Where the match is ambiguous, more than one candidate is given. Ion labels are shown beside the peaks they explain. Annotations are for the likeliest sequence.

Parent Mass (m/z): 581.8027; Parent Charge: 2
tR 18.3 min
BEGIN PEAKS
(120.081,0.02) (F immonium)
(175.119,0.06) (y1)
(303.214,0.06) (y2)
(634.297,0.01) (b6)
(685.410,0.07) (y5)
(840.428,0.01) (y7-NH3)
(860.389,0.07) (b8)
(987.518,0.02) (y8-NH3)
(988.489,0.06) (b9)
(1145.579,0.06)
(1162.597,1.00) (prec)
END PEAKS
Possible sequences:
1. SAFGDRPEKR, 90%
Monoisotopic mass: 1161.5891 Da
Precursor mass error: +1.5 ppm
Explained intensity: 96%
Bond coverage: 4 of 9
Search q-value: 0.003
Species: Homo sapiens
Neutral mass: 1161.591 Da

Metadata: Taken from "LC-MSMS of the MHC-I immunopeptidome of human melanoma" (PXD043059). Sample origin: Homo sapiens. Conditions of this sample: extract: MHC class I immunoprecipitated peptides. These peptides were analyzed without prior protease digestion. The data come from orbitrap.